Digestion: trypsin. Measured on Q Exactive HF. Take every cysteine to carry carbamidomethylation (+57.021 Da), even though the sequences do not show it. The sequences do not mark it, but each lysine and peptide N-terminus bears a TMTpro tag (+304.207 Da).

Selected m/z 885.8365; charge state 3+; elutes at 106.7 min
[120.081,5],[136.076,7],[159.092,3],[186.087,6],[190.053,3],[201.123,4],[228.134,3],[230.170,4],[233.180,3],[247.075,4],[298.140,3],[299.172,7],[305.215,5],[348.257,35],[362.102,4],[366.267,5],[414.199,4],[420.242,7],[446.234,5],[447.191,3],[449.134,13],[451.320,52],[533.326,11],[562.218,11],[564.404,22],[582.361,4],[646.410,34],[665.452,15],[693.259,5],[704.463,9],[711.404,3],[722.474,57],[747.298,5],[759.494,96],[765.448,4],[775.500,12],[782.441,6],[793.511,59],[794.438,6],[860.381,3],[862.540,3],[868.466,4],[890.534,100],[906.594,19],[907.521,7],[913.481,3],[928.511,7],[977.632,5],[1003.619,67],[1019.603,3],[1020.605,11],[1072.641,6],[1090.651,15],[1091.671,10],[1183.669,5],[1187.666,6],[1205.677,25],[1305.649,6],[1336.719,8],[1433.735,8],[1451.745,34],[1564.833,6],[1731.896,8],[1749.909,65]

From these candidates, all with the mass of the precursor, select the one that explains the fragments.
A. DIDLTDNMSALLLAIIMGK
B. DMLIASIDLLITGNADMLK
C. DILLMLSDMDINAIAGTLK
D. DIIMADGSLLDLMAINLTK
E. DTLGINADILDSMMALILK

C. Tally of matched b and y ions: 3 for A, 3 for B, 20 for C, 5 for D and 3 for E.

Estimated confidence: very high
Interpreted peaks: 186.087 [int(NA)]; 201.123 [int(LS)]; 228.134 [int(IN)]; 247.075 [int(DM)]; 299.172 [int(INA)]; 305.215 [intact tag]; 362.102 [int(DMD)]; 414.199 [int(DINA)]; 420.242 [b1]; 447.191 [int(MLSD)]; 449.134 [int(SDMD)]; 451.320 [y1]; 533.326 [b2]; 564.404 [y2]; 646.410 [b3]; 665.452 [y3]; 704.463 [y4-H2O]; 722.474 [y4]; 759.494 [b4]; 775.500 [y5-H2O]; 793.511 [y5]; 862.540 [a5]; 890.534 [b5]; 906.594 [y6]; 977.632 [y7]; 1003.619 [b6]; 1072.641 [b7-H2O]; 1090.651 [b7]; 1091.671 [y8]; 1187.666 [b8-H2O]; 1205.677 [b8]; 1336.719 [b9]; 1433.735 [b10-H2O]; 1451.745 [b10]; 1564.833 [b11]; 1731.896 [b13-H2O]; 1749.909 [b13]